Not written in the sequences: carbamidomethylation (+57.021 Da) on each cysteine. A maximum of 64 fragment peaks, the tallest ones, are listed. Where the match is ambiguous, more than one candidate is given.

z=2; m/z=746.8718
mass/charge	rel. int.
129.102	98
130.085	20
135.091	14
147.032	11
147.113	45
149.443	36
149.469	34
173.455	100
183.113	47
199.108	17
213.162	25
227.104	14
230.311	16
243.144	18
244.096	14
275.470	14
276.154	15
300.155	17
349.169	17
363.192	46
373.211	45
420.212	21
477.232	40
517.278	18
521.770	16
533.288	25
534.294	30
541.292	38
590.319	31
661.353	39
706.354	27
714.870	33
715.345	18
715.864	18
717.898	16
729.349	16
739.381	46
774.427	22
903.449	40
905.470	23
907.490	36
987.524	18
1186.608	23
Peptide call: KNEAM[Oxidation]EIALNSEK
Est. probability: 99%
Alternatives: nothing close
Modifications: oxidation on M5
Calculated mass: 1491.7239 Da
Error: +3.4 ppm
Share of listed intensity explained: 32%
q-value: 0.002
Protein: Putative adenylate-forming enzyme (paaK, D5RCS8)
Residues: 85-97
Organism: Fusobacterium nucleatum
Measured neutral mass: 1491.729 Da
Order not shown by the fragments: K1-N2, E3-E6
Marked peaks: 129.102 y1-H2O, 130.085 y1-NH3, 147.113 y1, 243.144 b2, 276.154 y2, 363.192 y3, 477.232 y4, 590.319 y5, 661.353 y6, 714.870 prec-CH4SO(2+), 774.427 y7

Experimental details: The sample comes from Fusobacterium nucleatum subsp. nucleatum ATCC 23726. Recorded for this sample: strain: ATCC 23726. The protease here was trypsin. Fragmentation was carried out by HCD, with Orbitrap Fusion as the instrument.